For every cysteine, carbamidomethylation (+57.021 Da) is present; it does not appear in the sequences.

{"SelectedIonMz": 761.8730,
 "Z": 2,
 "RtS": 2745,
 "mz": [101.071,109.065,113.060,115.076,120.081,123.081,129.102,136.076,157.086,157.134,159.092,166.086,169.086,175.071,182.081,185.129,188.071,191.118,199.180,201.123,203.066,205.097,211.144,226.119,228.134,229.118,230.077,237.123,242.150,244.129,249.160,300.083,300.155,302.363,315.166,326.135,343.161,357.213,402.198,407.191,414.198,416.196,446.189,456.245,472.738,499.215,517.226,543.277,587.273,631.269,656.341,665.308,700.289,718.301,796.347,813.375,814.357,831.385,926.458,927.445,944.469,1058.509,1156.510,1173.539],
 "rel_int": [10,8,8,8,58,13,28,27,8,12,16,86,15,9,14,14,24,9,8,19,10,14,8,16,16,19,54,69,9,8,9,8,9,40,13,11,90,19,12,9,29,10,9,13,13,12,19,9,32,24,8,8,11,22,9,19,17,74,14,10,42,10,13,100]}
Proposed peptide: DSDKANSLINDLAF (very strong)
Chemical formula: C65H103N17O25; Theoretical neutral mass: 1521.7311 Da; Bond coverage: 11 of 13; Order not fixed by the main ion series: D1-S2, D3-K4
Annotated peaks: 1173.54: b11; 343.16: IND internal; 166.09: y1; 831.39: b8; 237.12: y2; 120.08: imm F; 230.08: ND internal; 944.47: b9; 587.27: b11^2+; 414.20: NDLA internal; 631.27: b6; 718.30: b7; 229.12: DL internal; 201.12: SL internal; 813.38: b8-H2O; 517.23: b5; 814.36: b8-NH3; 228.13: IN internal; 926.46: b9-H2O; 185.13: LA internal; 315.17: DKA internal; 456.25: LIND internal; 472.74: b9^2+; 1156.51: b11-NH3; 402.20: SDKA internal; 157.13: LA-CO internal; 499.22: b5-H2O; 700.29: b7-H2O; 927.45: b9-NH3; 416.20: b8^2+; 203.07: b2; 1058.51: b10; 446.19: b4; 300.16: DLA internal; 407.19: b8-H2O^2+; 175.07: a2; 300.08: b3-H2O; 244.13: DK internal

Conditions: Sample source (organism): Legionella pneumophila. The digesting enzyme was trypsin. Acquisition: HCD on Q Exactive.